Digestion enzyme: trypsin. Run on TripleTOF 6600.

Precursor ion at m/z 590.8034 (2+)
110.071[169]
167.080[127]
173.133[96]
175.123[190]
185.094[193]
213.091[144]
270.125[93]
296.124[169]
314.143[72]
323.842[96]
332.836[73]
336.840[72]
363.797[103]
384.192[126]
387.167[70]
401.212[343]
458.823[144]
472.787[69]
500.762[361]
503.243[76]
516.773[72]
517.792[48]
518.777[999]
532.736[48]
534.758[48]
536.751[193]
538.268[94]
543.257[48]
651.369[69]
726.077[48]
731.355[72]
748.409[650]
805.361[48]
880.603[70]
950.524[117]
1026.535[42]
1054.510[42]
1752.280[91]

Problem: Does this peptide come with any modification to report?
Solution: Yes, this peptide has acetylation on the N-terminus.

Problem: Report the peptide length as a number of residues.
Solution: Its length is 10 residues.

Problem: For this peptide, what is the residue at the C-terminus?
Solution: R = arginine.

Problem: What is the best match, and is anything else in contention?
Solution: {"[Acetyl]-STTTPIHPER": "99%"}

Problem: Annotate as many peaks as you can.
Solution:
401.212: y3
538.268: y4
651.369: y5
748.409: y6
950.524: y8
384.192: y3-NH3
213.091: b2-H2O
110.071: Imm-H

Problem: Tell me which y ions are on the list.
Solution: y3, y4, y5, y6 and y8.

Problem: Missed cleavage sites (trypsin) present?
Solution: Zero missed sites.

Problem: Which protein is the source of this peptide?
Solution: Hypothetical membrane protein (Cgl2499, Q8NMR6), residues 2 to 11.

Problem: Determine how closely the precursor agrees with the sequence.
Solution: By calculation the m/z is 590.8015, which means an error of +3.3 ppm.